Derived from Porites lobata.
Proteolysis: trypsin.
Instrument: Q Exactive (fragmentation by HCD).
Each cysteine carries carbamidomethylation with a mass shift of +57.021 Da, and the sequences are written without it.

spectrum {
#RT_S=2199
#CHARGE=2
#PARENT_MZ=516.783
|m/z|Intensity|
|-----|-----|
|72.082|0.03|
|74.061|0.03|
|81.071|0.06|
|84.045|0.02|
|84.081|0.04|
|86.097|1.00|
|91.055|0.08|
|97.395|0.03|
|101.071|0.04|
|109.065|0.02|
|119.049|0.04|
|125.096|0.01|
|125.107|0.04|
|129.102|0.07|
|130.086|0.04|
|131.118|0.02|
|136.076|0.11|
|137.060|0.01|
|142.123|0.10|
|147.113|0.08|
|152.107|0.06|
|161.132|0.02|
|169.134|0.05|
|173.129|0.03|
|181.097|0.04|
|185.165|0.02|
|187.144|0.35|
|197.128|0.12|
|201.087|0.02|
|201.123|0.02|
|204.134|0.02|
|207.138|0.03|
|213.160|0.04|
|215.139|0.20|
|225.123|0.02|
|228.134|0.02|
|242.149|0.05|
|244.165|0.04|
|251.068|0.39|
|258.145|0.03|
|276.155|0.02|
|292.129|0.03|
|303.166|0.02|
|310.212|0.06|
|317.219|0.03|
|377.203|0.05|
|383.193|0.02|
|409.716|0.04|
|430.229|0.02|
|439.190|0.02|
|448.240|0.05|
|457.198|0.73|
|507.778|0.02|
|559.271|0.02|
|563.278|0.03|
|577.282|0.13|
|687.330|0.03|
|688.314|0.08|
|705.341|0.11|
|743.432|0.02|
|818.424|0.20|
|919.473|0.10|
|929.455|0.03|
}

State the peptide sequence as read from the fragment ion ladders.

The precursor at m/z 516.783, charge 2+, has a neutral mass of 1031.551 Da.

y series, C-terminal end first, starting from the mass of water plus a proton (19.018):
y1 147.113: +128.095 = K
y2 276.155: +129.042 = E
y3 377.203: +101.048 = T
y4 448.240: +71.037 = A
y5 577.282: +129.042 = E
y6 705.341: +128.059 = Q
y7 818.424: +113.083 = L/I
y8 919.473: +101.049 = T
MH+ minus the last y ion: 113.09 = L/I

Match: LTLQEATEK, calculated mass 1031.550 Da. Note that the steps do not separate L from I.

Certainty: near certain
Peak identities: 147.113 y1 +K; 276.155 y2 +E; 377.203 y3 +T; 448.240 y4 +A; 577.282 y5 +E; 705.341 y6 +Q; 818.424 y7 +L; 409.716 y7^2+; 919.473 y8 +T; 215.139 b2 +LT; 129.102 y1-H2O; 130.086 y1-NH3; 258.145 y2-H2O; 430.229 y4-H2O; 559.271 y5-H2O; 687.330 y6-H2O; 688.314 y6-NH3; 197.128 b2-H2O; 310.212 b3-H2O; 187.144 a2; 507.778 precursor-H2O^2+; 201.087 int. EA; 242.149 int. LQ; 74.061 immonium T; 84.045 immonium E-H2O; 84.081 immonium K-NH3; 86.097 immonium L/I; 101.071 immonium Q